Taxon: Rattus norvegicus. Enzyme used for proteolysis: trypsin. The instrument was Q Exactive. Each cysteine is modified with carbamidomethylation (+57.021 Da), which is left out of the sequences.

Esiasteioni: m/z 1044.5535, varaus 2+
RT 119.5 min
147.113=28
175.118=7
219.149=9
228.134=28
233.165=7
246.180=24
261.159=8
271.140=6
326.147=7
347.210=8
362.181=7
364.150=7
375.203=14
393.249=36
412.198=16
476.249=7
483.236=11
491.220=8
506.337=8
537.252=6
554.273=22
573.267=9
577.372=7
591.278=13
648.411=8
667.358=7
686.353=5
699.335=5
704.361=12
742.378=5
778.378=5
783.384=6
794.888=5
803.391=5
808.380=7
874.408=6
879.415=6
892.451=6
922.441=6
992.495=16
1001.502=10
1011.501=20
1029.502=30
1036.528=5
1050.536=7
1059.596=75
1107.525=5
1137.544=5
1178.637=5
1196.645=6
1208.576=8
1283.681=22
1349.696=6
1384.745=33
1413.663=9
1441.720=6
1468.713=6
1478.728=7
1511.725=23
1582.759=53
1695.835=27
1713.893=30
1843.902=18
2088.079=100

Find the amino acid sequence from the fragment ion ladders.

The precursor has m/z 1044.5535 and charge 2+, which gives a neutral mass of 2087.092 Da.

y series | from C-terminus | start H2O + H+ (19.018):
y1 147.113: +128.095 = K
y2 246.180: +99.067 = V
y3 393.249: +147.069 = F
y4 506.337: +113.088 = L/I
y5 577.372: +71.035 = A
y6 648.411: +71.039 = A
y(n) 1059.596: +411.185 = a gap of unknown composition
y(n) 1196.645: +137.049 = H
y(n) 1283.681: +87.036 = S
y(n) 1384.745: +101.064 = T
y(n) 1713.893: +329.148 = a gap of unknown composition
The last y ion falls 374.21 short of MH+, which corresponds to a gap of unknown composition

The b series is read from the N-terminus and starts from a proton (1.007):
b(n) 228.134: +227.127 = a mass that would fit A + R, or L/I + N, or Q + V
b(n) 375.203: +147.069 = F
b(n) 476.249: +101.046 = T
b(n) 591.278: +115.029 = D
b(n) 704.361: +113.083 = L/I
b(n) 892.451: +188.090 = a mass that would fit S + T
b(n) 1029.502: +137.051 = H
b(n) 1511.725: +482.223 = a gap of unknown composition
b(n) 1582.759: +71.034 = A
b(n) 1695.835: +113.076 = L/I
Remaining mass between the last b ion and MH+ - H2O: 374.25 = a gap of unknown composition

That gives <227.127>FTDLTSH<411.185>AALFVK; these steps do not settle the rest. Mass does not tell L from I, so L stands for either.

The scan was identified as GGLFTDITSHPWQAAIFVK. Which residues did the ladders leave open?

Gap 227.127 -> GGL (227.127)
Gap 411.185 -> PWQ (411.191)
Peptide mass: 2087.084 Da (calculated).

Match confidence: confident
Labelled peaks: y1 147.113, y2 246.180, y3 393.249, y4 506.337, y5 577.372, y6 648.411, y9 1059.596, y10 1196.645, y11 1283.681, y12 1384.745, y15 1713.893, b3 228.134, b4 375.203, b5 476.249, b6 591.278, b7 704.361, b9 892.451, b10 1029.502, b14 1511.725, b15 1582.759, b16 1695.835, b6-H2O 573.267, b7-H2O 686.353, b10-H2O 1011.501, b15-NH3 2+ 783.384, a4 347.210, a10 1001.502, prec 2088.079, int(LF-CO) 233.165, int(LF) 261.159, int(QAA) 271.140, int(TSH) 326.147, int(FTD) 364.150, int(PWQ) 412.198, int(PWQA) 483.236, int(PWQAA) 554.273, int(PWQAAI) 667.358